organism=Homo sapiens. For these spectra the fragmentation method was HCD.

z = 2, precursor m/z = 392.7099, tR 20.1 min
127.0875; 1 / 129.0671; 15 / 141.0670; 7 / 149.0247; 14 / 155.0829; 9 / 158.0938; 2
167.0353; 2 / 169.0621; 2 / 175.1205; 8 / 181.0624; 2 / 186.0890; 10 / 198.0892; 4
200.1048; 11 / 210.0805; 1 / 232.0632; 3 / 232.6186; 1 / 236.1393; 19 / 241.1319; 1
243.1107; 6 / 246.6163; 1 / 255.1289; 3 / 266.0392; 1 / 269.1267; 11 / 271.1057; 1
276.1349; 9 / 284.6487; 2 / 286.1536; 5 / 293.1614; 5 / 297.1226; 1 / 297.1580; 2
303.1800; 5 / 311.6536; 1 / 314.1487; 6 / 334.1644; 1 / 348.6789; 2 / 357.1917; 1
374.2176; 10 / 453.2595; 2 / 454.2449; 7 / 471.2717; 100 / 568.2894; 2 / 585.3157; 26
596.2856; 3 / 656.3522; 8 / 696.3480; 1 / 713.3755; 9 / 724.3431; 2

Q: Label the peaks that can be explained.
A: 175.1205 y1 +R, 303.1800 y2 +Q, 374.2176 y3 +A, 471.2717 y4 +P, 236.1393 y4^2, 585.3157 y5 +N, 293.1614 y5^2, 656.3522 y6 +A, 713.3755 y7 +G, 357.1917 y7^2, 129.0671 b2 +AG, 200.1048 b3 +A, 314.1487 b4 +N, 158.0938 y1-NH3, 286.1536 y2-NH3, 453.2595 y4-H2O, 454.2449 y4-NH3, 568.2894 y5-NH3, 284.6487 y5-NH3^2, 696.3480 y7-NH3, 348.6789 y7-NH3^2, 297.1226 b4-NH3, 186.0890 internal-AN, 243.1107 internal-GAN, 297.1580 internal-PAQ

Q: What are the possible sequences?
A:
#1 AGANPAQR, 99%

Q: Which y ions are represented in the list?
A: y1, y2, y3, y4, y5, y6 and y7.

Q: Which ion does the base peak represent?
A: m/z 471.2717 is identified as y4, representing the last 4 residues (PAQR), charge 1+.